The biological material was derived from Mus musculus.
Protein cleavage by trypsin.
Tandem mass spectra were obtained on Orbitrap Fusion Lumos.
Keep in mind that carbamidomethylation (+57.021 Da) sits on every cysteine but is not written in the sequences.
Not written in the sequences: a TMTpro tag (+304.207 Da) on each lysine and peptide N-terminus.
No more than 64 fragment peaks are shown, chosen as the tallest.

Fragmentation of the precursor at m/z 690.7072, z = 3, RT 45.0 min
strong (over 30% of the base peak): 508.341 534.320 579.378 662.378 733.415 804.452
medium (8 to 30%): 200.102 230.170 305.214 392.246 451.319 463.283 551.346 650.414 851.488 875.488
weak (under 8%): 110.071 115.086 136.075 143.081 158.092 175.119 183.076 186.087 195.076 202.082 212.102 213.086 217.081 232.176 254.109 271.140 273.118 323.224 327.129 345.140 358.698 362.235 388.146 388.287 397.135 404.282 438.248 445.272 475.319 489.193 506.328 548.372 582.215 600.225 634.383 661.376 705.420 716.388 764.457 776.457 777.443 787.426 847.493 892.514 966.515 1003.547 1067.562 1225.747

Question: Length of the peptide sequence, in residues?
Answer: Its length is 16 residues.

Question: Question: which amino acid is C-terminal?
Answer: Lysine, i.e. K.

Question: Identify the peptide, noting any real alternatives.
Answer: SAAQAAAQTN[Deamidated]SNAAGK
Reliability: 99%

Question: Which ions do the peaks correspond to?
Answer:
internal AA-CO: 115.086
internal AA: 143.081
internal NA-CO: 158.092
internal NA: 186.087
internal AQ: 200.102
internal SN: 202.082
internal TN[Deamidated]: 217.081
internal AAQ: 271.140
internal SNA: 273.118
cleaved tag: 305.214
internal QTN[Deamidated]-H2O: 327.129
internal QTN[Deamidated]: 345.140
internal N[Deamidated]SNA: 388.146
b1: 392.246
b2-H2O: 445.272
y1: 451.319
b2: 463.283
a3: 506.328
y2: 508.341
b3: 534.320
y3: 579.378
a4: 634.383
y4: 650.414
b4: 662.378
a5: 705.420
b5-NH3: 716.388
b5: 733.415
y5: 764.457
a6: 776.457
b6-NH3: 787.426
b6: 804.452
a7: 847.493
y6: 851.488
b7: 875.488
y7: 966.515
b8: 1003.547
y8: 1067.562